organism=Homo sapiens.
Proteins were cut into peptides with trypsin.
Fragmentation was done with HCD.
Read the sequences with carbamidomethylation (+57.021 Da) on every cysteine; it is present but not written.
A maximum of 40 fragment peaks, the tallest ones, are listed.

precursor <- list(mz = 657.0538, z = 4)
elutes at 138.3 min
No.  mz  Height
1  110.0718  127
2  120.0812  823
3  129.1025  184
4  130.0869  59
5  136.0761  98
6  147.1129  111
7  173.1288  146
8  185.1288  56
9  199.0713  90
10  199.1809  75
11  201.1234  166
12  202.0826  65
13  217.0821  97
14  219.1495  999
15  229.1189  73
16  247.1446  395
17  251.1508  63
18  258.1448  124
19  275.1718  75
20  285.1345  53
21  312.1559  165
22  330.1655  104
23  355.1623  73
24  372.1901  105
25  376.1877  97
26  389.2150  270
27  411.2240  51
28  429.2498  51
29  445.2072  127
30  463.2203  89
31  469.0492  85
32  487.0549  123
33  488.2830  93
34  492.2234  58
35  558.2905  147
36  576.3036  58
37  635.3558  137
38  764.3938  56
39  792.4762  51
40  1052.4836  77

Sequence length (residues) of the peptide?
The peptide has 22 residues.

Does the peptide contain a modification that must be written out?
No.

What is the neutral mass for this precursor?
The m/z less the proton mass (1.00728), all multiplied by 4, is 2624.186 Da.

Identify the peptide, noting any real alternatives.
FVESILSNNTTDDHCQEFVNQK 99%

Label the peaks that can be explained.
immonium H 110.0718 | immonium F 120.0812 | y1-18 129.1025 | y1-17 130.0869 | y1 147.1129 | internal-SI-28 173.1288 | internal-ES-18 199.0713 | internal-SI 201.1234 | internal-SN 202.0826 | internal-ES 217.0821 | a2 219.1495 | internal-VE 229.1189 | b2 247.1446 | y2-17 258.1448 | y2 275.1718 | internal-ESI-18 312.1559 | internal-ESI 330.1655 | y3-17 372.1901 | b3 376.1877 | y3 389.2150 | b4-18 445.2072 | b4 463.2203 | y4 488.2830 | b5-18 558.2905 | b5 576.3036 | y5 635.3558 | y6 764.3938 | y8 1052.4836

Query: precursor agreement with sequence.
m/z (calc) = 657.0526; error = +1.8 ppm.

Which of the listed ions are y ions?
y1, y2, y3, y4, y5, y6 and y8.

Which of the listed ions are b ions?
b2, b3, b4 and b5.

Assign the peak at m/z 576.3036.
m/z 576.3036 represents b5, namely the first 5 residues (FVESI), charge 1+.